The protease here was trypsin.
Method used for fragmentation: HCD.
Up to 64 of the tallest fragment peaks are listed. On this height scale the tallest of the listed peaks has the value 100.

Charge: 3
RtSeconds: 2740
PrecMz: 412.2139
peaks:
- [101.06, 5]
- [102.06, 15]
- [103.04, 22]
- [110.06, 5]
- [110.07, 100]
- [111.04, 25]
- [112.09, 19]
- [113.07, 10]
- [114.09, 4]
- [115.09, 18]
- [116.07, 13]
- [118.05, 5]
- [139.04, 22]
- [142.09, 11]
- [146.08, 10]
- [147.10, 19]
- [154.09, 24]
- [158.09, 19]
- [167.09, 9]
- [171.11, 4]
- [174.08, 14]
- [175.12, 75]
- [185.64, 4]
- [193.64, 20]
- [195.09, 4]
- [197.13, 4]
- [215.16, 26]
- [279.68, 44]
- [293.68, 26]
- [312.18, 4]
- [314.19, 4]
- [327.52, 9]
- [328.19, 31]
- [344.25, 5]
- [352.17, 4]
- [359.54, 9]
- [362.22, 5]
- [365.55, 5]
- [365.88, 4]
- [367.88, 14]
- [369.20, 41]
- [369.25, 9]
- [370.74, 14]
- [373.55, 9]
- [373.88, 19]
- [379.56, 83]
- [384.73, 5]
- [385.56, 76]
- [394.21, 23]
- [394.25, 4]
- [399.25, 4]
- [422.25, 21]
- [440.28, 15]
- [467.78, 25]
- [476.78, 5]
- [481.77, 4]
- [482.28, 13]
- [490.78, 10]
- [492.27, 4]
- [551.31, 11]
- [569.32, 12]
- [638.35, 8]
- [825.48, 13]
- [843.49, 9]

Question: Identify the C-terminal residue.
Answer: Arginine, i.e. R.

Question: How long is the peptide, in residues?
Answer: The peptide is 8 residues long.

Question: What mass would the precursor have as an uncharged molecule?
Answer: The expression (m/z − 1.00728) × 3 evaluates to 1233.620 Da.

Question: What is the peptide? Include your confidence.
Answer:
1) (+229.16)-RAES(+79.97)LGHR [99%]

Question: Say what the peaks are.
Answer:
175.12 → y1
312.18 → y2
369.20 → y3
482.28 → y4
193.64 → b1++
293.68 → b3++
158.09 → y1-NH3
352.17 → y3-NH3
551.31 → y5-H3PO4
440.28 → b2-NH3
569.32 → b3-NH3
328.19 → b4-H3PO4++
384.73 → b5-H3PO4++
825.48 → b6-H3PO4
481.77 → b7-H3PO4++
379.56 → precursor-H3PO4+++
167.09 → internal GH-CO
171.11 → internal LG
195.09 → internal GH
102.06 → Imm-E
110.07 → Imm-H
112.09 → Imm-R-NH3

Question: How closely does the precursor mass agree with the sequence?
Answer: Referenced to the computed m/z of 412.2134, the error is +1.3 ppm.

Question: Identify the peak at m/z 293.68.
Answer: That peak, m/z 293.68, is b3++: the first 3 residues (RAE), charge 2+.

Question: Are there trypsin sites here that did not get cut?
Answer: 1 missed: after R1.